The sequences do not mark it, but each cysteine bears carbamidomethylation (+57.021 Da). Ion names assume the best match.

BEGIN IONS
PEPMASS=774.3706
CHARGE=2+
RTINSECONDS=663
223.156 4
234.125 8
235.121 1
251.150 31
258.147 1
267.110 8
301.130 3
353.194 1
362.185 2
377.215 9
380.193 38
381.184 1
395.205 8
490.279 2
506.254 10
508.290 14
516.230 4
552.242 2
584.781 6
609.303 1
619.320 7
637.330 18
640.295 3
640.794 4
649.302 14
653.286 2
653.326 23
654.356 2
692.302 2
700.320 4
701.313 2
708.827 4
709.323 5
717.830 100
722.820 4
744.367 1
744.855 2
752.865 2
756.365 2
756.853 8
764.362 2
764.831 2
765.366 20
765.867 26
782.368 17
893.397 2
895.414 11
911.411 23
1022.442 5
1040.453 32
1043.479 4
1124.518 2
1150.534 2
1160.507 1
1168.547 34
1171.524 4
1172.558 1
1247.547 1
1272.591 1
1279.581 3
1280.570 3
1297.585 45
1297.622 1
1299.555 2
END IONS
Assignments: 377.22 y3 +TTR; 506.25 y4 +E; 653.33 y5 +F; 782.37 y6 +E; 911.41 y7 +E; 1040.45 y8 +E; 1168.55 y9 +K; 584.78 y9^2+; 1297.59 y10 +E; 649.30 y10^2+; 717.83 y11^2+ +H; 251.15 b2 +IH; 380.19 b3 +E; 508.29 b4 +K; 637.33 b5 +E; 895.41 b7 +EE; 1171.52 b9 +FE; 1272.59 b10 +T; 764.36 y6-H2O; 893.40 y7-H2O; 1022.44 y8-H2O; 1150.53 y9-H2O; 1279.58 y10-H2O; 1280.57 y10-NH3; 640.30 y10-H2O^2+; 640.79 y10-NH3^2+; 708.83 y11-H2O^2+; 709.32 y11-NH3^2+; 362.19 b3-H2O; 490.28 b4-H2O; 619.32 b5-H2O; 223.16 a2; 765.37 p-H2O^2+; 765.87 p-NH3^2+; 258.15 internal-EK; 267.11 internal-HE; 395.21 internal-HEK; 516.23 internal-EKEE
Best match: IHEKEEEFETTR (prob. 0.99)
Theoretical neutral mass: 1546.7264 Da; Backbone bonds with an ion: 10 of 11; Order taken from the database: T11-R12

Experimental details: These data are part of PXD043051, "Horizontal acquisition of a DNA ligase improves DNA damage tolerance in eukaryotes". The specimen is from Adineta vaga. enzyme=trypsin. Data acquired on timsTOF Pro.